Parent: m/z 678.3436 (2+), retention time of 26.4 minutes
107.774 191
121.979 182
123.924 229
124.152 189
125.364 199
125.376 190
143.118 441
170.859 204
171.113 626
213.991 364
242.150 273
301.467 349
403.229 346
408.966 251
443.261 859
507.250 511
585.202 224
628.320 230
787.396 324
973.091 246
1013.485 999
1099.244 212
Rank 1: AVATPESQEPQAK, 90%
Chemical formula: C57H94N16O22; Calculated monoisotopic mass: 1354.6729 Da; Mass error: -0.2 ppm; Share of listed intensity explained: 53%; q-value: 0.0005; Measured neutral mass: 1354.673 Da; Residues the ladder does not order: A1-V2, P5-E6, S7-E9, P10-K13
Ions assigned:
443.261	y4
787.396	y7
1013.485	y9
507.250	y9(2+)
171.113	b2
242.150	b3
143.118	a2

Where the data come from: The analysed material came from Sus scrofa domesticus. The protease here was trypsin. Acquisition: HCD on Q Exactive HF.